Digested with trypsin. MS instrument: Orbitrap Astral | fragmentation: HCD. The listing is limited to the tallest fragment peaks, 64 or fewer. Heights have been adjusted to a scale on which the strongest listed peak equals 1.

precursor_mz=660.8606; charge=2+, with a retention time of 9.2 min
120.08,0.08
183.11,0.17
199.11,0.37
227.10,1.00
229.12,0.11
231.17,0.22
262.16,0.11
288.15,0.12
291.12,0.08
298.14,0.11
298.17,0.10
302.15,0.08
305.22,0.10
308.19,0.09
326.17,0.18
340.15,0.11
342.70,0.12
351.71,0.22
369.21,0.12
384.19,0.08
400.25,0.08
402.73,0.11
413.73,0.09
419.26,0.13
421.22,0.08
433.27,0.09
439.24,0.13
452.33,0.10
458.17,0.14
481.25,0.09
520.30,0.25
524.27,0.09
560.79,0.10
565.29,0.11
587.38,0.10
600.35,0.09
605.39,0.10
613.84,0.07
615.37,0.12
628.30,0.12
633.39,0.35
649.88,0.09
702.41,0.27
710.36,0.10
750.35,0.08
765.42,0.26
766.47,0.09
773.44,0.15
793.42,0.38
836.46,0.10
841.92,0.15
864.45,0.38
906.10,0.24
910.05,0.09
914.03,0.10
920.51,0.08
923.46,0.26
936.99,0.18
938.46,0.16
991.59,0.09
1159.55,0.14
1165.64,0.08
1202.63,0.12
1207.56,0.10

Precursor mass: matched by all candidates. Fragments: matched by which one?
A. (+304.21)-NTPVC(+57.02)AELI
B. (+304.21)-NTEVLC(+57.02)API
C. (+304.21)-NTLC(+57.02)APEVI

Answer C: (+304.21)-NTLC(+57.02)APEVI.

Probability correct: 0.99
Annotated peaks: y2 231.17, b2 520.30, a3 605.39, b3-H2O 615.37, b3 633.39, a4 765.42, b4 793.42, a5 836.46, b5 864.45